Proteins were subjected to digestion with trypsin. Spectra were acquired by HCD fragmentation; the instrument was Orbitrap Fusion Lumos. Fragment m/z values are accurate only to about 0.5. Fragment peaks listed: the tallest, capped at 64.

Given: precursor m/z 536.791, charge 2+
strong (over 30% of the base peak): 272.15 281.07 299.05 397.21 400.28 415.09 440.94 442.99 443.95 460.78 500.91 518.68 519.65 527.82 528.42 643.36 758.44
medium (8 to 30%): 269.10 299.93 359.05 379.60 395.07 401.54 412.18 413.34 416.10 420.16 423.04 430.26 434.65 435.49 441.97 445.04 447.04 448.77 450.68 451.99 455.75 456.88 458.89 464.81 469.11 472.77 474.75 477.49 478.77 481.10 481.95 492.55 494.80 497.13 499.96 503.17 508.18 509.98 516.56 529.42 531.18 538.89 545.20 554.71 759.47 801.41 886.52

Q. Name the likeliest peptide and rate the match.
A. GEKDDKKPR
Est. probability: 0.99
Other candidates: none in contention

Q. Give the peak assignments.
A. y2 at 272.15; y3 at 400.28; b4-H2O at 412.18; b4 at 430.26; y7²⁺ at 443.95; precursor-H2O²⁺ at 527.82; b5 at 545.20; y5 at 643.36; y6 at 758.44; y6 M+1 at 759.47; b7 at 801.41; y7 at 886.52

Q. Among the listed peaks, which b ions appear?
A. b4, b5 and b7.

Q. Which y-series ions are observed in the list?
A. y2, y3, y5, y6 and y7.

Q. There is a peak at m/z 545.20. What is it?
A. The peak at m/z 545.20 comes from b5, that is, the first 5 residues (GEKDD), charge 1+.

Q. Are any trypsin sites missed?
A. 2, after K3 and K6.